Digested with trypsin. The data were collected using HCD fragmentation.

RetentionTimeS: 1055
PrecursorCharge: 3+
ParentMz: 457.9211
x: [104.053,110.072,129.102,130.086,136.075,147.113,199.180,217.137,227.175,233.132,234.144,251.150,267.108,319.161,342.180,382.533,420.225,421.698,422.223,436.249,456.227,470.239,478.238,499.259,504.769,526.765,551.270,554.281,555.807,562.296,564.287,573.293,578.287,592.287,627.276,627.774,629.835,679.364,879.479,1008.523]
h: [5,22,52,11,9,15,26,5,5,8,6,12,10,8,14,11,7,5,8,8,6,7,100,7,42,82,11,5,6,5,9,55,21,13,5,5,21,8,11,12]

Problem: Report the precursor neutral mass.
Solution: First m/z − 1.00728, then × 3: 1370.741 Da.

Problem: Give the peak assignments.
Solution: y1+ +K at 147.113; y2+ +S at 234.144; y4+ +TS at 422.223; y5+ +E at 551.270; y6+ +K at 679.364; y8+ +SI at 879.479; y9+ +E at 1008.523; y9++ at 504.769; y10++ +H at 573.293; y10+++ at 382.533; y11++ +L at 629.835; y11+++ at 420.225; b2+ +IL at 227.175; y1-H2O+ at 129.102; y1-NH3+ at 130.086; y10-H2O++ at 564.287; b5-H2O+ at 562.296; a2+ at 199.180; imm. H at 110.072

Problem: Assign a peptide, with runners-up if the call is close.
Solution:
  ILHESIKETSSK 99%